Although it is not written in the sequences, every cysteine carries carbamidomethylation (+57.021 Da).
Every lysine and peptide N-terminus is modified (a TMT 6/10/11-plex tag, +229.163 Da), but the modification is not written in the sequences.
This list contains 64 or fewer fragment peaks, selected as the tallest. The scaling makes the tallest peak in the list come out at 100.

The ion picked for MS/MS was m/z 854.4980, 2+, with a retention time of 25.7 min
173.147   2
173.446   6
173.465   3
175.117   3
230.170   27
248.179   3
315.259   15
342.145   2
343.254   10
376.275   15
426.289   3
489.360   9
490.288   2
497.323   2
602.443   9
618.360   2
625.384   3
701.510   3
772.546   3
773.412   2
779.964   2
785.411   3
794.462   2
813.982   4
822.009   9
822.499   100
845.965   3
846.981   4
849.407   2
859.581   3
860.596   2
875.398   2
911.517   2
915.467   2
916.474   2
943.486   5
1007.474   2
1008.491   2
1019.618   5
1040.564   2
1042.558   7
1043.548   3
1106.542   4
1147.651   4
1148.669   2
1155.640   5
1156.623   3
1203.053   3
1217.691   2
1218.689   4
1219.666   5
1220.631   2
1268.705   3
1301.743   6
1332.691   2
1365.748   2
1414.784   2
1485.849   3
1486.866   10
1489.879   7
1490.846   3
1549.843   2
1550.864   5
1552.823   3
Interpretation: IM[Oxidation]AQCSAVLLK
Chance of being right: 0.99
Mods: oxidation on M2
Formula: C69[13C]8H136N16[15N]2O20S2
Theoretical neutral mass: 1706.9829 Da
Error: -0.8 ppm
Share of listed intensity explained: 68%
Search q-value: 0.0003
Observed mass: 1706.981 Da
Identified fragments:
822.50	parent-CH4SO++
230.17	intact tag
315.26	a1
376.28	y1
343.25	b1
489.36	y2
602.44	y3
1042.56	b8-CH4SO
1301.74	y10-CH4SO
1019.62	y7
943.49	b7-CH4SO
1155.64	b9-CH4SO
1106.54	b8
1218.69	y9
1147.65	y8
426.29	b2-CH4SO
701.51	y4
772.55	y5
625.38	b4-CH4SO
859.58	y6
785.41	b5-CH4SO
1007.47	b7
490.29	b2
849.41	b5
1365.75	y10

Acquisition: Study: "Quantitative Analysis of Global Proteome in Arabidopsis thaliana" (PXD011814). Species sampled: Arabidopsis thaliana. Sample conditions: material: seedling. The digest was prepared with trypsin. MS/MS on Q Exactive, fragmentation by HCD.